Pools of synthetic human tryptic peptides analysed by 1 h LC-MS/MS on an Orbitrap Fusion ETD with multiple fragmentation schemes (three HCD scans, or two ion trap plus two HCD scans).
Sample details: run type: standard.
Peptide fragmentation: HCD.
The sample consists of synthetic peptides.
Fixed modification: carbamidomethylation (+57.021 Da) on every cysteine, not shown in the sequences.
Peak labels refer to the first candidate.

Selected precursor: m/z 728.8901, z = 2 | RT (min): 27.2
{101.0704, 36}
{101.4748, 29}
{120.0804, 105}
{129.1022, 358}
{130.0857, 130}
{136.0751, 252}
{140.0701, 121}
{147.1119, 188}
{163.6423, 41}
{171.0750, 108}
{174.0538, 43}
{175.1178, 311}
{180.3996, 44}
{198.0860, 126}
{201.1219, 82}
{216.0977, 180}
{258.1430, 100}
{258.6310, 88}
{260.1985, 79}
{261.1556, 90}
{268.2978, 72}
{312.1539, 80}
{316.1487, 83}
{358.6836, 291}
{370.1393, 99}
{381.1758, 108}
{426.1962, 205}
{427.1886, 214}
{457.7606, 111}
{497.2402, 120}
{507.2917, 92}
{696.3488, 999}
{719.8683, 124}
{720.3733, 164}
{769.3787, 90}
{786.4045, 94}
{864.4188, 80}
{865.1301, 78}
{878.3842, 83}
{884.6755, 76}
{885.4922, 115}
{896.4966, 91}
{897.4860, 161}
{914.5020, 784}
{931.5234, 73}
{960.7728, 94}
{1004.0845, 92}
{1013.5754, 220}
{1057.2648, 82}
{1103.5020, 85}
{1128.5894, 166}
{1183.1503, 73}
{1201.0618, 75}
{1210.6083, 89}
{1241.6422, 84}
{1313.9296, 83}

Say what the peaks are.
y1 +K = 147.1119 | y2 +N = 261.1556 | y8 = 914.5020 | y8++ = 457.7606 | y9 +V = 1013.5754 | y9++ = 507.2917 | y10 +D = 1128.5894 | b2 +QS = 216.0977 | y1-H2O = 129.1022 | y1-NH3 = 130.0857 | y8-H2O = 896.4966 | y8-NH3 = 897.4860 | b2-H2O = 198.0860 | b3-NH3 = 312.1539 | b4-H2O = 426.1962 | b4-NH3 = 427.1886 | a1 = 101.0704 | parent-NH3++ = 720.3733 | int(SLD) = 316.1487

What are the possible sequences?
{"QSLDVPLREGTNK": 0.99}

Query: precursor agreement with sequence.
The deviation from the calculated m/z of 728.8914 is -1.7 ppm.

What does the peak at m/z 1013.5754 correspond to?
m/z 1013.5754 is identified as y9, representing the last 9 residues (VPLREGTNK), charge 1+.